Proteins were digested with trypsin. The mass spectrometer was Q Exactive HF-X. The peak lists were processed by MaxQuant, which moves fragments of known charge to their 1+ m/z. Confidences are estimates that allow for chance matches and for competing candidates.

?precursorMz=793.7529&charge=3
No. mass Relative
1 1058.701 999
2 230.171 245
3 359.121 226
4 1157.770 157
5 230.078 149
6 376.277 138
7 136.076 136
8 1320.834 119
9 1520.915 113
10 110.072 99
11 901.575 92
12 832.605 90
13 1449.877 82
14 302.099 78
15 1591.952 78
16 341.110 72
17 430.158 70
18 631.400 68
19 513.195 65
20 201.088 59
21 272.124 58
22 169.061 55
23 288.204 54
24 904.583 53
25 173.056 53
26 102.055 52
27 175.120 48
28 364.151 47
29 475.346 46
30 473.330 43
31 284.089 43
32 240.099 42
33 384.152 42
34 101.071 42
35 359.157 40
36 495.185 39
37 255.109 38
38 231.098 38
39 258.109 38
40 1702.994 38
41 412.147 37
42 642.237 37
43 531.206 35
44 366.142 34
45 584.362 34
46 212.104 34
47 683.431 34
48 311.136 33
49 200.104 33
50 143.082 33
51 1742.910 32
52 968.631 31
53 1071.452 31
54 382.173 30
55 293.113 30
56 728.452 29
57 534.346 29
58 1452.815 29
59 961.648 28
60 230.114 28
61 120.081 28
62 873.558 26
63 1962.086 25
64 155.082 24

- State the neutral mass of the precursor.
  The expression (m/z − 1.00728) × 3 evaluates to 2378.237 Da.

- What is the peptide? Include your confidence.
  (+42.01)-SGDGATEQAAEYVPEK(+229.16)VK(+229.16) (confidence 99%)

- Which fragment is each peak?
  immonium Q (101.071), a1 (102.055), immonium Y (136.076), int AA (143.082), b2-H2O (169.061), int GD (173.056), int QA (200.104), int AE (201.088), int GAT-H2O (212.104), int GDG (230.078), int GAT (230.114), cleaved tag (230.171), int TE (231.098), int EQ-H2O (240.099), int EQ (258.109), int AAE (272.124), b3-H2O (284.089), int EY (293.113), b3 (302.099), b4-H2O (341.110), b4 (359.121), int TEQ (359.157), int AEY (364.151), y1 (376.277), b5-H2O (412.147), b5 (430.158), y2 (475.346), b6-H2O (513.195), b6 (531.206), int PEK(+229.16) (584.362), b7-H2O (642.237), int VPEK(+229.16) (683.431), y3 (832.605), y4 (961.648), y5 (1058.701), y6 (1157.770), y7 (1320.834), y8 (1449.877), y9 (1520.915), y10 (1591.952), y11-NH3 (1702.994)

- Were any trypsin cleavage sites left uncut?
  1, namely after K16.

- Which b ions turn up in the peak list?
  b3, b4, b5 and b6.